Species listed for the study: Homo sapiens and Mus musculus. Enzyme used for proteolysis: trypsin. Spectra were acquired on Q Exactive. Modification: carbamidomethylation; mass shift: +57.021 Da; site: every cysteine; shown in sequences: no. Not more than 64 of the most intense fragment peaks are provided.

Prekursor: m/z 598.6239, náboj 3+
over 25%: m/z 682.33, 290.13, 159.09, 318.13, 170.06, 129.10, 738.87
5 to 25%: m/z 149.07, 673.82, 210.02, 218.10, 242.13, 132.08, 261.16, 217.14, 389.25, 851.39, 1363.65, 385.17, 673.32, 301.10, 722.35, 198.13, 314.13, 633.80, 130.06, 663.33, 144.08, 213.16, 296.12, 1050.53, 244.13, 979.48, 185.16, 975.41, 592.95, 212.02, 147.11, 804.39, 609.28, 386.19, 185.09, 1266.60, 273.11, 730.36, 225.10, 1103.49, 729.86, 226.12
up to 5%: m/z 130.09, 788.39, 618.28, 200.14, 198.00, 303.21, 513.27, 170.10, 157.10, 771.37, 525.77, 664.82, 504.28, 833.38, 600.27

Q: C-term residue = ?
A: Lysine, symbol K.

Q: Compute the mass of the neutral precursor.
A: Take the m/z, subtract 1.00728, multiply what remains by 3, and you get 1792.850 Da.

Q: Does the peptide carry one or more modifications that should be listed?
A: None to report.

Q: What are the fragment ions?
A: 147.11 is y_1+ +K | 261.16 is y_2+ +N | 389.25 is y_3+ +K | 504.28 is y_4+ +D | 722.35 is y_6+ +SM | 851.39 is y_7+ +E | 979.48 is y_8+ +K | 1050.53 is y_9+ +A | 525.77 is y_9++ | 1266.60 is y_11+ +SE | 633.80 is y_11++ | 1363.65 is y_12+ +P | 682.33 is y_12++ | 738.87 is y_13++ +I | 804.39 is y_14++ +M | 318.13 is b_2+ +WM | 129.10 is y_1-H2O+ | 130.09 is y_1-NH3+ | 244.13 is y_2-NH3+ | 833.38 is y_7-H2O+ | 673.32 is y_12-H2O++ | 673.82 is y_12-NH3++ | 729.86 is y_13-H2O++ | 730.36 is y_13-NH3++ | 290.13 is a_2+ | 592.95 is precursor-NH3+++ | 157.10 is internal PS-CO | 185.09 is internal PS | 200.14 is internal AK | 296.12 is internal PSE-H2O | 314.13 is internal PSE | 385.17 is internal PSEA | 159.09 is Imm-W

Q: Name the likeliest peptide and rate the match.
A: WMIPSEAKESMDKNK
Chance of being right: 99%

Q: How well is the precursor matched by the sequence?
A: The calculated m/z is 598.6235, so the error is +0.6 ppm.

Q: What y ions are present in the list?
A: y1, y2, y3, y4, y6, y7, y8, y9, y11, y12, y13 and y14.

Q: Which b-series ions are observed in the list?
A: b2.